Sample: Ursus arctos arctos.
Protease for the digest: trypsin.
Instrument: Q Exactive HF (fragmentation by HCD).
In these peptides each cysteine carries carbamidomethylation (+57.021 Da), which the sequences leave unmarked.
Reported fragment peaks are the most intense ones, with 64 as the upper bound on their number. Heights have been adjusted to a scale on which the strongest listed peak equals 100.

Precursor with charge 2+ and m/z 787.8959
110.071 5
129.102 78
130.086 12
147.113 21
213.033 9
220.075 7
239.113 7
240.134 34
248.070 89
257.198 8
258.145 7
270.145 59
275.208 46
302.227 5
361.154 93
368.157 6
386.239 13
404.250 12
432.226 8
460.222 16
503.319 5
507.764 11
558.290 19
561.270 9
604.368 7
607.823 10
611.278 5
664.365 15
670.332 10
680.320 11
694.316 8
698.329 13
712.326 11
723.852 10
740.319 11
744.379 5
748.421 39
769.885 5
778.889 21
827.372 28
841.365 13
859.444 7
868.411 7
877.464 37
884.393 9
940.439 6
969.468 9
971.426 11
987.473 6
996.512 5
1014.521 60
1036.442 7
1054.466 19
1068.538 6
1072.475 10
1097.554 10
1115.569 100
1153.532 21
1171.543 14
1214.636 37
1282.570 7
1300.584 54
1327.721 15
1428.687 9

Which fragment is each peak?
110.071 imm H, 129.102 y1-H2O+, 130.086 y1-NH3+, 147.113 y1+, 220.075 a2+, 239.113 internal TH, 240.134 internal EK-H2O, 248.070 b2+, 257.198 y2-H2O+, 258.145 internal EK, 275.208 y2+, 361.154 b3+, 368.157 internal THE, 386.239 y3-H2O+, 404.250 y3+, 432.226 a4+, 460.222 b4+, 503.319 y4+, 507.764 y9++, 558.290 y10++, 561.270 b5+, 604.368 y5+, 607.823 y11++, 664.365 y12++, 670.332 a6+, 680.320 b6-H2O+, 698.329 b6+, 744.379 y13++, 748.421 y7+, 778.889 parent-H2O++, 827.372 b7+, 859.444 y8-H2O+, 877.464 y8+, 884.393 b8+, 971.426 b9+, 996.512 y9-H2O+, 1014.521 y9+, 1054.466 b10-H2O+, 1072.475 b10+, 1097.554 y10-H2O+, 1115.569 y10+, 1153.532 b11-H2O+, 1171.543 b11+, 1214.636 y11+, 1282.570 b12-H2O+, 1300.584 b12+, 1327.721 y12+, 1428.687 b13+

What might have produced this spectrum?
SCLVTHEGSTVEKK
Estimated confidence: 99%

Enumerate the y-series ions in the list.
y1, y2, y3, y4, y5, y7, y8, y9, y10, y11, y12 and y13.

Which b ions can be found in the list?
b2, b3, b4, b5, b6, b7, b8, b9, b10, b11, b12 and b13.

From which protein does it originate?
Ig-like domain-containing protein (A0A452QA21, Ursus americanus), residues 95 to 108; it is shared, with other genes numbering 8.